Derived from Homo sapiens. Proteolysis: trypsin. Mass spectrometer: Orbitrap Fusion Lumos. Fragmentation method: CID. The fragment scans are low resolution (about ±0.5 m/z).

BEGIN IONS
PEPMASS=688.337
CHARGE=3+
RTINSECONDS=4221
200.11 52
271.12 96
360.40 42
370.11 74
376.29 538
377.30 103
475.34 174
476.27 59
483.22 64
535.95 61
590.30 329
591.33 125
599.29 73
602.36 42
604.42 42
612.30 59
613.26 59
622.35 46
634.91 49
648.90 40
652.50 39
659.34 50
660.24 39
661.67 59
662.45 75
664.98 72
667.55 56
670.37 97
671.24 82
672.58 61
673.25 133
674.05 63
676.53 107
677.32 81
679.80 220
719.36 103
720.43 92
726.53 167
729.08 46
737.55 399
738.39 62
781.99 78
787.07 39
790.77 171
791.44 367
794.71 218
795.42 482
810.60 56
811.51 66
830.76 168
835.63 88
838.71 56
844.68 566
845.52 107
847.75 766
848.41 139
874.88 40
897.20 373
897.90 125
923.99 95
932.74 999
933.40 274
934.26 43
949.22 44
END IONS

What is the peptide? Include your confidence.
{"AQAVLEEDHYGMEDVK[+229.1629]": "99%"}

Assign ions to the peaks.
{"376.29": "y1 +K[+229.1629]", "475.34": "y2 +V", "590.30": "y3 +D", "719.36": "y4 +E", "604.42": "y8++", "726.53": "y10++ +ED", "790.77": "y11++ +E", "847.75": "y12++ +L", "897.20": "y13++ +V", "932.74": "y14++ +A", "200.11": "b2 +AQ", "271.12": "b3 +A", "370.11": "b4 +V", "483.22": "b5 +L", "612.30": "b6 +E", "673.25": "b12++", "737.55": "b13++ +E", "794.71": "b14++ +D", "844.68": "b15++ +V", "377.30": "y1 isotope", "476.27": "y2 isotope", "591.33": "y3 isotope"}

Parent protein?
Lon protease homolog, mitochondrial (LONP1, P36776), residues 483 to 498.

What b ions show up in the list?
b2, b3, b4, b5, b6, b12, b13, b14 and b15.

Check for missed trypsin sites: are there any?
None.

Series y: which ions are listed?
y1, y2, y3, y4, y8, y10, y11, y12, y13 and y14.